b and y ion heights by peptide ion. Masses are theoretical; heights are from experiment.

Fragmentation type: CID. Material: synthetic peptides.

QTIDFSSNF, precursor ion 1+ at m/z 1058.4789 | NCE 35
343.198 22 b3
367.161 77 y3
454.193 183 y4
458.225 116 b4
601.262 321 y5
605.293 411 b5
692.325 272 b6
716.289 772 y6
779.357 323 b7
829.373 462 y7
893.400 999 b8
930.420 81 y8

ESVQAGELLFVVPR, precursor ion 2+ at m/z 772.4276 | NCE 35
272.172 479 y2
316.150 9 b3
371.240 991 y3
422.276 3 y7(2+)
444.209 36 b4
470.309 404 y4
515.246 69 b5
515.308 69 y9(2+)
572.267 35 b6
614.856 69 y11(2+)
617.377 999 y5
664.390 62 y12(2+)
701.310 69 b7
730.461 343 y6
814.394 122 b8
843.545 303 y7
927.478 427 b9
972.588 93 y8
1029.609 581 y9
1074.547 196 b10
1100.646 273 y10
1173.615 760 b11
1228.705 106 y11
1272.683 546 b12
1327.773 7 y12
1369.736 13 b13
1414.805 3 y13

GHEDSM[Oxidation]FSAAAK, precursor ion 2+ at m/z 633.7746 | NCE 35
195.088 286 b2
218.150 93 y2
289.187 77 y3
297.666 11 y6(2+)
324.130 256 b3
337.116 14 b6(2+)
360.224 49 y4
371.184 94 y7(2+)
439.157 132 b4
447.256 115 y5
472.213 34 y9(2+)
525.203 570 b10(2+)
526.189 70 b5
536.734 76 y10(2+)
560.722 183 b11(2+)
594.325 252 y6
605.264 499 y11(2+)
673.225 56 b6
741.360 155 y7
820.293 123 b7
828.392 183 y8
907.325 55 b8
943.419 647 y9
978.362 84 b9
1049.399 420 b10
1072.462 999 y10
1120.436 184 b11

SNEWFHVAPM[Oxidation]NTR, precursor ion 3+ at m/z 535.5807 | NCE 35
175.119 16 y1
202.082 123 b2
269.126 6 y4(2+)
276.167 46 y2
317.652 580 y5(2+)
331.125 66 b3
353.171 58 y6(2+)
390.210 36 y3
401.169 24 b6(2+)
402.705 34 y7(2+)
450.704 41 b7(2+)
471.235 98 y8(2+)
486.222 335 b8(2+)
517.204 440 b4
544.769 435 y9(2+)
608.266 33 b10(2+)
634.298 569 y5
637.809 702 y10(2+)
664.273 38 b5
665.288 85 b11(2+)
702.330 999 y11(2+)
705.335 88 y6
715.812 18 b12(2+)
759.351 55 y12(2+)
801.331 26 b6
804.403 55 y7
900.400 18 b7
941.462 4 y8
971.437 138 b8

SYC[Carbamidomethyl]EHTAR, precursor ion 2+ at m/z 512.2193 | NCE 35
175.119 83 y1
242.635 56 y4(2+)
246.156 123 y2
251.103 93 b2
347.204 301 y3
387.172 999 y6(2+)
389.645 19 b6(2+)
411.133 173 b3
425.163 8 b7(2+)
468.703 203 y7(2+)
484.263 410 y4
540.176 23 b4
613.305 396 y5
677.235 119 b5
773.336 745 y6
778.282 71 b6
849.320 61 b7
936.399 2 y7